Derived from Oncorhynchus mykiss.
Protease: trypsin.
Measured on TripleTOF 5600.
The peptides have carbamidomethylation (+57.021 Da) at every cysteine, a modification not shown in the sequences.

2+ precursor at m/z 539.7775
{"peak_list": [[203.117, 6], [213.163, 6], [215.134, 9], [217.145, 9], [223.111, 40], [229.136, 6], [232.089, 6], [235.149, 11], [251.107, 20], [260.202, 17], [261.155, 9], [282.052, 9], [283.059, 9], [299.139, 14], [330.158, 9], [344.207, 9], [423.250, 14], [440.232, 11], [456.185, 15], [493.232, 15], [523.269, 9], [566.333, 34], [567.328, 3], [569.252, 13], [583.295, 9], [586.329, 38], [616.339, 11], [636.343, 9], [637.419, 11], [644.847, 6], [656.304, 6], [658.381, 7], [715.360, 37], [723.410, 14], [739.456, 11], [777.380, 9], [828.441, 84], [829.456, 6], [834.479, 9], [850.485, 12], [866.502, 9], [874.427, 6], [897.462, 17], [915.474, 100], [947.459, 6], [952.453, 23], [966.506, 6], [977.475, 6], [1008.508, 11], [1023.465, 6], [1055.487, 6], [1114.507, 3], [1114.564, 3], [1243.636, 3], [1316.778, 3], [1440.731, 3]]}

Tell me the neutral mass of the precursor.
(m/z − 1.00728) × 2 = 1077.540 Da.

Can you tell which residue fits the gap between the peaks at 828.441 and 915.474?
The distance between the peaks is 87.033, which fits the residue mass of serine (S), 87.032.

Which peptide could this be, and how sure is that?
1) YSLEYYLK (confidence 0.99)

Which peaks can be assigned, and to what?
223.111 is a2, 251.107 is b2, 260.202 is y2, 493.232 is b4, 586.329 is y4, 656.304 is b5, 715.360 is y5, 828.441 is y6, 897.462 is y7-H2O, 915.474 is y7

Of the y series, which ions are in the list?
y2, y4, y5, y6 and y7.

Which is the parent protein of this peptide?
Pyruvate carboxylase, mitochondrial (A0A8C7U8U4), residues 784 to 791 (shared; other genes: 7).

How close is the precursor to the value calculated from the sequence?
Calculation gives m/z 539.7764, hence an error of +2.0 ppm.

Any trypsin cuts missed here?
It has none.